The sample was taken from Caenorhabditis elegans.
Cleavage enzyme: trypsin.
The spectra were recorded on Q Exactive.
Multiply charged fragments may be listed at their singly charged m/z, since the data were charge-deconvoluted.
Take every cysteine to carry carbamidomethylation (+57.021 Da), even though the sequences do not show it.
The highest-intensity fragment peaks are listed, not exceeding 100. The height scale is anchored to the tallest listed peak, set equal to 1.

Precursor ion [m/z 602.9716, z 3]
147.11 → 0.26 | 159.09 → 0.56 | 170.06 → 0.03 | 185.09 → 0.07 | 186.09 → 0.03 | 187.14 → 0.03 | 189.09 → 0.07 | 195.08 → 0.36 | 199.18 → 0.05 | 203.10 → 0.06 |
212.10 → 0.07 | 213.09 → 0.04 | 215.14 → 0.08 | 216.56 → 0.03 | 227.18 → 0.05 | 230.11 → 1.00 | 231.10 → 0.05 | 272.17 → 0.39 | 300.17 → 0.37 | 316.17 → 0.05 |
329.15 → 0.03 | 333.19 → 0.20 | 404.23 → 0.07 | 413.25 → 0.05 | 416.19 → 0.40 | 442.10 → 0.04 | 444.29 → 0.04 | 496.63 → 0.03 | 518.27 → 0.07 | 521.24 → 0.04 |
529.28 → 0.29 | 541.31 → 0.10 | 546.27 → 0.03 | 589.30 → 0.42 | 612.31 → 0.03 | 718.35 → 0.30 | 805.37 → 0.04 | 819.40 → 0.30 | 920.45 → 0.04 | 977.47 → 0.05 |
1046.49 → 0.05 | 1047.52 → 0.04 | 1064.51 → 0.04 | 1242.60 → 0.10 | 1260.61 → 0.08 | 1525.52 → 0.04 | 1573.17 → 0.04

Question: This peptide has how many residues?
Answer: 16 residues long.

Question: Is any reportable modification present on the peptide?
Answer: No modifications to list.

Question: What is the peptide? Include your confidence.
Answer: TQWLLTSGTTEANAWK, probability 0.99

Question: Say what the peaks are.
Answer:
m/z 147.11: y(1)+
m/z 333.19: y(2)+
m/z 404.23: y(3)+
m/z 518.27: y(4)+
m/z 589.30: y(5)+
m/z 718.35: y(6)+
m/z 819.40: y(7)+
m/z 920.45: y(8)+
m/z 977.47: y(9)+
m/z 1064.51: y(10)+
m/z 230.11: b(2)+
m/z 416.19: b(3)+
m/z 529.28: b(4)+
m/z 316.17: y(2)-NH3+
m/z 1046.49: y(10)-H2O+
m/z 1260.61: y(12)-H2O+
m/z 212.10: b(2)-H2O+
m/z 213.09: b(2)-NH3+
m/z 185.09: internal TT-H2O
m/z 186.09: internal AN
m/z 187.14: internal LT-CO
m/z 189.09: internal TS
m/z 199.18: internal LL-CO
m/z 203.10: internal TT
m/z 215.14: internal LT
m/z 227.18: internal LL
m/z 231.10: internal TE
m/z 272.17: internal WL-CO
m/z 300.17: internal WL
m/z 159.09: imm(W)

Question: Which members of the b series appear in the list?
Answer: b2, b3 and b4.